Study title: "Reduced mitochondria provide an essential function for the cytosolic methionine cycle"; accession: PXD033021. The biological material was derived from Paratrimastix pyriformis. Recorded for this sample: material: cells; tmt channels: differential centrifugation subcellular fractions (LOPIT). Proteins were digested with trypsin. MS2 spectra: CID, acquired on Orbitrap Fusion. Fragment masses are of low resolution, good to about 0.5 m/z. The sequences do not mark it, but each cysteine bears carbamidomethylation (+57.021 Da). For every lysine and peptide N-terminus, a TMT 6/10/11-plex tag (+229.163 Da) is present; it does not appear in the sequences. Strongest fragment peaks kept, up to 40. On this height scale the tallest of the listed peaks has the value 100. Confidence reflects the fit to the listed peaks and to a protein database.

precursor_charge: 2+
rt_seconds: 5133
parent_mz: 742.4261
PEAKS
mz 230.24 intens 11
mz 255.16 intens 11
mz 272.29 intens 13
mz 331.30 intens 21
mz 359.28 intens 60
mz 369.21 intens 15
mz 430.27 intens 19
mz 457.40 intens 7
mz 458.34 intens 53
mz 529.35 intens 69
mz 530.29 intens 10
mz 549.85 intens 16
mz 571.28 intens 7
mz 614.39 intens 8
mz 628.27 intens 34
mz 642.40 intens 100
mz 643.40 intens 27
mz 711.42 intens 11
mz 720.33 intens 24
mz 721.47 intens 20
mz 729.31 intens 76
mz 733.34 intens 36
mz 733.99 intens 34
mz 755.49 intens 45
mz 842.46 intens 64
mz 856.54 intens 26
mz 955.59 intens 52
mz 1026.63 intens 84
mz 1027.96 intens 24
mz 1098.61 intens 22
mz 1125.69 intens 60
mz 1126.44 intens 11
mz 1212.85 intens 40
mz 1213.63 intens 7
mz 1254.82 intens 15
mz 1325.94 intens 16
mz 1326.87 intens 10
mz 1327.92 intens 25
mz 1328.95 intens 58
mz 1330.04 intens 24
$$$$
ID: EVALLTGNANPR 0.99
Chemical formula: C61[13C]4H111N18[15N]O20; Calculated monoisotopic mass: 1482.8357 Da; Mass error: +1.3 ppm; Share of listed intensity explained: 77%; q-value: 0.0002; Taxon: Paratrimastix pyriformis; Observed mass: 1482.838 Da
Assigned peaks: 272.29 y2 +PR, 457.40 y4 +AN, 571.28 y5 +N, 628.27 y6 +G, 729.31 y7 +T, 842.46 y8 +L, 955.59 y9 +L, 1026.63 y10 +A, 1125.69 y11 +V, 359.28 b1 +E, 458.34 b2 +V, 529.35 b3 +A, 642.40 b4 +L, 755.49 b5 +L, 856.54 b6 +T, 1098.61 b9 +GNA, 1212.85 b10 +N, 255.16 y2-NH3, 369.21 y3-NH3, 711.42 y7-H2O, 331.30 a1, 430.27 a2, 614.39 a4, 733.34 p-H2O(2+), 530.29 b3+i, 643.40 b4+i